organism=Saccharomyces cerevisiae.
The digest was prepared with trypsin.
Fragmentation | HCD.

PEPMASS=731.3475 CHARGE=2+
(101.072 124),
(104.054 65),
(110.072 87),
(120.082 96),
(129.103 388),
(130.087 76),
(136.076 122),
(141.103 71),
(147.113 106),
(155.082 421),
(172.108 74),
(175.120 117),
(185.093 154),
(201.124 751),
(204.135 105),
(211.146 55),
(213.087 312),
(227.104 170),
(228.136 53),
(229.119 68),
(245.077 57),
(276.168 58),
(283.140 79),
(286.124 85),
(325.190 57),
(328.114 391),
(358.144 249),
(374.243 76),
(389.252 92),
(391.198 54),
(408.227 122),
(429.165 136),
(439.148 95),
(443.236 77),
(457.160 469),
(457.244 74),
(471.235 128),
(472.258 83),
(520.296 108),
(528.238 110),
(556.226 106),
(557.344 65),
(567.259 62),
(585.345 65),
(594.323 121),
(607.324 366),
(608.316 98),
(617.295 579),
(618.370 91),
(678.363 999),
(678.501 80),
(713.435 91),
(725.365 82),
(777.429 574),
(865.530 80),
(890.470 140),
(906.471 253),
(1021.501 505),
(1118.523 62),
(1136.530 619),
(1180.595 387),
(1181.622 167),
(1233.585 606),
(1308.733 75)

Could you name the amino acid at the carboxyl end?
Arginine (R)

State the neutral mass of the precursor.
1460.680 Da, where the mass equals 2 times (m/z − 1.00728).

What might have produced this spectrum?
1) DIPDDEVASMLTR | 0.90

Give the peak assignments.
104.054 → immonium M
175.120 → y1
185.093 → internal PD-CO
201.124 → a2
211.146 → internal IP
213.087 → internal PD
229.119 → b2
245.077 → internal DE
276.168 → y2
328.114 → internal PDD
389.252 → y3
457.160 → internal PDDE
520.296 → y4
556.226 → b5
607.324 → y5
617.295 → y11²⁺
678.363 → y6
777.429 → y7
906.471 → y8
1021.501 → y9
1118.523 → y10-H2O
1136.530 → y10
1233.585 → y11

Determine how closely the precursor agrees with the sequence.
m/z (calc) = 731.3481; error = -0.9 ppm.

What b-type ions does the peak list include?
b2 and b5.